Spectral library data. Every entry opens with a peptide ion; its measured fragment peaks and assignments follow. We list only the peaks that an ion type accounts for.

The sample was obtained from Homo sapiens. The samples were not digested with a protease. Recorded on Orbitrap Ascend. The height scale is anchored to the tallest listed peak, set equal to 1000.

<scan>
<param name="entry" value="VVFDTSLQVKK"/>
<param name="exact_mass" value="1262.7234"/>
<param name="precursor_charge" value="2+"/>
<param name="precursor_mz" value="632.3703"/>
<x>1065.595 171.149 918.526 120.081 803.502 199.145 582.836 130.087 129.102 147.113 702.453 275.207</x>
<height>1000 194 127 103 80 52 52 44 42 42 30 20</height>
<label>"y9" "a2" "y8" "imm(F)" "y7" "b2" "y10++" "y1-NH3" "y1-H2O" "y1" "y6" "y2"</label>
</scan>
Assignment confidence: 99%

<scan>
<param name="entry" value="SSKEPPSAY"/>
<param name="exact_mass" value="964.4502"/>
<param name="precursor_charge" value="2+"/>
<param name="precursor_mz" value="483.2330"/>
<x>182.081 784.385 136.076 534.256 695.336 713.346 766.375 253.118 529.260 791.398 432.209 414.199 756.391 383.691 353.182</x>
<height>1000 935 522 443 419 344 282 256 168 150 134 121 111 104 78</height>
<label>"y1" "b8" "imm(Y)" "y5" "b7-H2O" "b7" "b8-H2O" "y2" "b5" "y7" "b4" "b4-H2O" "a8" "b8-H2O++" "internal PPSA"</label>
</scan>
Assignment confidence: 99%

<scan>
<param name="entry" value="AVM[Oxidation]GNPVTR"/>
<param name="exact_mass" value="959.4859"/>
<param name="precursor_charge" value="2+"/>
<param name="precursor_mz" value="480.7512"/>
<x>790.388 643.352 726.390 472.289 143.118 586.331 205.064 319.107 387.184 889.456 171.113 318.148 276.169 455.262 175.119</x>
<height>1000 705 605 569 286 97 81 73 73 72 62 54 46 40 38</height>
<label>"y7" "y6" "y7-CH4SO" "y4" "a2" "y5" "internal M[Oxidation]G" "internal M[Oxidation]GN" "y7-NH3++" "y8" "b2" "b3" "y2" "y4-NH3" "y1"</label>
</scan>
Assignment confidence: 99%

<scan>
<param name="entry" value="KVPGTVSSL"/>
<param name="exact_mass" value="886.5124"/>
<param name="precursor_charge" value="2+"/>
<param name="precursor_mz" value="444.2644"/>
<x>660.357 219.134 132.102 756.425 228.171 651.382 669.393 738.416 483.292 641.398 728.432</x>
<height>1000 500 437 200 196 192 189 176 158 141 139</height>
<label>"y7" "y2" "y1" "b8" "b2" "b7-H2O" "b7" "b8-H2O" "b5" "a7" "a8"</label>
</scan>
Assignment confidence: 95%